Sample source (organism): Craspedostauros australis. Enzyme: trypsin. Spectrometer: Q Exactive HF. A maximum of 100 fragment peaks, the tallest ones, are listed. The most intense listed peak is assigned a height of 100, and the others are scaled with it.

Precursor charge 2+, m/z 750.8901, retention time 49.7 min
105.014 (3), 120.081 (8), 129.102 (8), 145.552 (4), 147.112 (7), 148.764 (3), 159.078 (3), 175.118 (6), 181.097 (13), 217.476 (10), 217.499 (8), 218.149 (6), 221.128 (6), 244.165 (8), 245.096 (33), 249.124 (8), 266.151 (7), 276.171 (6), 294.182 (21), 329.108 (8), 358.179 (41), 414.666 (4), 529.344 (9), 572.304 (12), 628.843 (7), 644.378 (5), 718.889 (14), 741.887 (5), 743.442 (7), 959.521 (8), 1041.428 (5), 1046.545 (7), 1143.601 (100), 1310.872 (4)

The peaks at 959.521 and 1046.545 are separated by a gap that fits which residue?
The step is 87.024; serine (S) has residue mass 87.032 and matches it.

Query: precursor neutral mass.
In daltons, 1499.766, from (m/z − 1.00728) × 2.

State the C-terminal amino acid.
Arginine, written R.

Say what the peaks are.
175.12 y1, 181.10 b2-CH4SO, 245.10 b2, 294.18 b3-CH4SO, 358.18 b3, 529.34 y5, 572.30 y11++, 628.84 y12++, 644.38 y6, 718.89 prec-CH4SO++, 741.89 prec-H2O++, 743.44 y7, 959.52 y9, 1046.55 y10, 1143.60 y11

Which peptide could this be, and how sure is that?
{"M(+15.99)PLPSSEVDALVAR": "99%"}